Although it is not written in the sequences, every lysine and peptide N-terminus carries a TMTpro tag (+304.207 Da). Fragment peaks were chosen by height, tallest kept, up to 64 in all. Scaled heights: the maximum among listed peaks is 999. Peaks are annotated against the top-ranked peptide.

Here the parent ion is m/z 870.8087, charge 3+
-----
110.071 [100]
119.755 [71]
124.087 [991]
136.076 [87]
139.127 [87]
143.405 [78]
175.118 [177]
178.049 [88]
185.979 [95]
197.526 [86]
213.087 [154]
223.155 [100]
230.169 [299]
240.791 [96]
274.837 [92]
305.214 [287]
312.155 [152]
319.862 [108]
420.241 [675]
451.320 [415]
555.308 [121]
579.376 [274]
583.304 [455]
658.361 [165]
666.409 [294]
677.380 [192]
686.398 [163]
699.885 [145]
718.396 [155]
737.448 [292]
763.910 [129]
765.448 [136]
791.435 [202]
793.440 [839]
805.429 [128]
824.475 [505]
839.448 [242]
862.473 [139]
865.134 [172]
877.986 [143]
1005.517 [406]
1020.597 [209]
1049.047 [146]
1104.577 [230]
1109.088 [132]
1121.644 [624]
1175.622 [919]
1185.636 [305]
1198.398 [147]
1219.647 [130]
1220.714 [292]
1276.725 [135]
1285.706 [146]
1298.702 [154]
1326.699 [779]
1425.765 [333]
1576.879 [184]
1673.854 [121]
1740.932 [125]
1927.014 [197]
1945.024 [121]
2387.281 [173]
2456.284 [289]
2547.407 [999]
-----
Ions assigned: no ion series assigned
What it could be: no confident match

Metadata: Organism: Mus musculus. Sample conditions: strain: C57BL/6J; genotype: wild type; mixed in run: ages 6, 15, 24 and 30 months. Proteins were digested with trypsin. Acquired on Orbitrap Fusion Lumos.